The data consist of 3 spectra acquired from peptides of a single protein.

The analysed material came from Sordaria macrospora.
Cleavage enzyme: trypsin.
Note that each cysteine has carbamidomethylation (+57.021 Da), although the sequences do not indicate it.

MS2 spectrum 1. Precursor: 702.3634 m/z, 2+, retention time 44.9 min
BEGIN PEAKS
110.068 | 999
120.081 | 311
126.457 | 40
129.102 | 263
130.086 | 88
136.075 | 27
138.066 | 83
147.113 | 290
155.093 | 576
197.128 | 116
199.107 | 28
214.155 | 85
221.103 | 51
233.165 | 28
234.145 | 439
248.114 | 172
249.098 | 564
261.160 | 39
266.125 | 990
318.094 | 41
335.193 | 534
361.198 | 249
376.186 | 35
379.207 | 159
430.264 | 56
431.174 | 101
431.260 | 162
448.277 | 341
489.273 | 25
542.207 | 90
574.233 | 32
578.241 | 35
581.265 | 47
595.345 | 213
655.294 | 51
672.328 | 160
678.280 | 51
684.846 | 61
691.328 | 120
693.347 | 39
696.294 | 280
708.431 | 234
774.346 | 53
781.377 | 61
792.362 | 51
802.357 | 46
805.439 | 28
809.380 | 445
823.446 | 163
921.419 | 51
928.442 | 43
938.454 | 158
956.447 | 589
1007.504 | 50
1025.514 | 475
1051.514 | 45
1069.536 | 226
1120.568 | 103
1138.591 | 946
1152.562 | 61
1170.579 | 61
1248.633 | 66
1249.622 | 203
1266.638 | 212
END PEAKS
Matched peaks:
| m/z | ion |
|---|---|
| 147.113 | y1 +K |
| 234.145 | y2 +S |
| 335.193 | y3 +T |
| 448.277 | y4 +L |
| 595.345 | y5 +F |
| 708.431 | y6 +L |
| 1025.514 | y9 +SDD |
| 1138.591 | y10 +L |
| 266.125 | b2 +HQ |
| 379.207 | b3 +L |
| 581.265 | b5 +SD |
| 696.294 | b6 +D |
| 809.380 | b7 +L |
| 956.447 | b8 +F |
| 1069.536 | b9 +L |
| 1170.579 | b10 +T |
| 129.102 | y1-H2O |
| 130.086 | y1-NH3 |
| 430.264 | y4-H2O |
| 805.439 | y7-H2O |
| 1007.504 | y9-H2O |
| 1249.622 | y11-NH3 |
| 248.114 | b2-H2O |
| 249.098 | b2-NH3 |
| 361.198 | b3-H2O |
| 678.280 | b6-H2O |
| 1051.514 | b9-H2O |
| 1152.562 | b10-H2O |
| 233.165 | internal LF-CO |
| 261.160 | internal LF |
| 318.094 | internal SDD |
| 376.186 | internal DLF |
| 431.174 | internal LSDD |
| 489.273 | internal DLFL |
| 120.081 | imm(F) |
Hits:
* HQLSDDLFLTSK - near certain

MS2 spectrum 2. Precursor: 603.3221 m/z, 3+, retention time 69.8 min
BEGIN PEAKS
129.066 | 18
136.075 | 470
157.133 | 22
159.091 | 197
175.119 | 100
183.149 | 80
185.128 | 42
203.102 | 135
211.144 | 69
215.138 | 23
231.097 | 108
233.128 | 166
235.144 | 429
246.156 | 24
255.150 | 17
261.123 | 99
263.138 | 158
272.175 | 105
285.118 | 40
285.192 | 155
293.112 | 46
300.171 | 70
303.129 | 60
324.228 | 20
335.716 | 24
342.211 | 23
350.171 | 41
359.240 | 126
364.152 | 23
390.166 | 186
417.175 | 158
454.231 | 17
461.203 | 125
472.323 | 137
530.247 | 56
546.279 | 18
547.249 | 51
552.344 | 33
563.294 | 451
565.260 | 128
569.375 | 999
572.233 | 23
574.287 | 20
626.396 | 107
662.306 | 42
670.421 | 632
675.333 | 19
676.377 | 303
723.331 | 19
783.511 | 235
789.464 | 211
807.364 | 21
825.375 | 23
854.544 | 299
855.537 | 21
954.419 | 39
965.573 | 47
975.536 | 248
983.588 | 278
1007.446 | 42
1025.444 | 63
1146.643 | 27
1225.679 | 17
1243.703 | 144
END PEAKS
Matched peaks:
| m/z | ion |
|---|---|
| 175.119 | y1 +R |
| 246.156 | y2 +A |
| 359.240 | y3 +L |
| 472.323 | y4 +L |
| 569.375 | y5 +P |
| 285.192 | y5++ |
| 670.421 | y6 +T |
| 335.716 | y6++ |
| 783.511 | y7 +I |
| 854.544 | y8 +A |
| 983.588 | y9 +E |
| 1146.643 | y10 +Y |
| 1243.703 | y11 +P |
| 263.138 | b2 +YV |
| 350.171 | b3 +S |
| 565.260 | b5 +SQ |
| 825.375 | b7 +PY |
| 954.419 | b8 +E |
| 342.211 | y3-NH3 |
| 552.344 | y5-NH3 |
| 965.573 | y9-H2O |
| 547.249 | b5-H2O |
| 807.364 | b7-H2O |
| 1007.446 | b9-H2O |
| 235.144 | a2 |
| 157.133 | internal AI-CO |
| 183.149 | internal PL-CO |
| 185.128 | internal AI |
| 211.144 | internal PL |
| 215.138 | internal IT |
| 233.128 | internal PY-CO |
| 261.123 | internal PY |
| 285.118 | internal SSQ-H2O |
| 293.112 | internal YE |
| 303.129 | internal SSQ |
| 324.228 | internal PLL |
| 364.152 | internal YEA |
| 390.166 | internal PYE |
| 461.203 | internal PYEA |
| 574.287 | internal PYEAI |
| 675.333 | internal PYEAIT |
| 136.075 | imm(Y) |
Hits:
* YVSSQPYEAITPLLAR - near certain

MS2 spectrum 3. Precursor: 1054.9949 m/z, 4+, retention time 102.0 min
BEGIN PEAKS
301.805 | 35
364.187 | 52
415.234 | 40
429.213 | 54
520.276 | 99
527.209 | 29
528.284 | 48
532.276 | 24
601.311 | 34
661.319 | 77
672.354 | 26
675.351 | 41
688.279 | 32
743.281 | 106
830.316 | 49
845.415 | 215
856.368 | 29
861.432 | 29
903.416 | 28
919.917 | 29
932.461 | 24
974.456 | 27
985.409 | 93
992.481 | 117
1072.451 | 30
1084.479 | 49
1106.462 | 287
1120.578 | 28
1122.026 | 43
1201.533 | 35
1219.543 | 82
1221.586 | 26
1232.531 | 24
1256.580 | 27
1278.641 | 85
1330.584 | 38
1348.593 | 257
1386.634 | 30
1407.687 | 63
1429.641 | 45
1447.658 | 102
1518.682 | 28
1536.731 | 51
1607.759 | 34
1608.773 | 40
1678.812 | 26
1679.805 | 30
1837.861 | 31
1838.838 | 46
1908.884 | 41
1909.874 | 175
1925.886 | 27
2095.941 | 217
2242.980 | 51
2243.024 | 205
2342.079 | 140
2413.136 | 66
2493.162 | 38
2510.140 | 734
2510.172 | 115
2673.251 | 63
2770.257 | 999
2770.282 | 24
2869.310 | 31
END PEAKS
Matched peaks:
| m/z | ion |
|---|---|
| 520.276 | y4 |
| 845.415 | y7 +PNN |
| 992.481 | y8 +F |
| 1120.578 | y9 +K |
| 1278.641 | y11 +GT |
| 1407.687 | y12 +E |
| 1536.731 | y13 +E |
| 1607.759 | y14 +A |
| 1678.812 | y15 +A |
| 1838.838 | y16 +C |
| 919.917 | y16++ |
| 1909.874 | y17 +A |
| 2095.941 | y18 +W |
| 2243.024 | y19 +F |
| 1122.026 | y19++ |
| 2342.079 | y20 +V |
| 2413.136 | y21 +A |
| 2510.172 | y22 +P |
| 2673.251 | y23 +Y |
| 2770.282 | y24 +P |
| 364.187 | b3 +YLS |
| 532.276 | b5 +PA |
| 661.319 | b6 +E |
| 1106.462 | b11 |
| 1219.543 | b12 +I |
| 1348.593 | b13 +E |
| 1447.658 | b14 +V |
| 2493.162 | y22-NH3 |
| 1201.533 | b12-H2O |
| 1330.584 | b13-H2O |
| 1429.641 | b14-H2O |
| 415.234 | internal PAVF |
| 429.213 | internal PYPA |
| 527.209 | internal PAEGGD |
| 528.284 | internal PYPAV |
| 601.311 | internal PAVFW |
| 672.354 | internal PAVFWA |
| 675.351 | internal PYPAVF |
| 1608.773 | y14 isotope |
| 1679.805 | y15 isotope |
Hits:
* YLSPAEGGDTDIEVPYPAVFWACAAEEGTKFPNNPFEK - near certain

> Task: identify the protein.
Protein PBN1 (SMACR_08100, A0A8S8ZMP2).

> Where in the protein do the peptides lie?
YVSSQPYEAITPLLAR (98-113), HQLSDDLFLTSK (343-354), YLSPAEGGDTDIEVPYPAVFWACAAEEGTKFPNNPFEK (407-444).

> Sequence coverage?
They account for 66 of the protein's 534 residues (12%).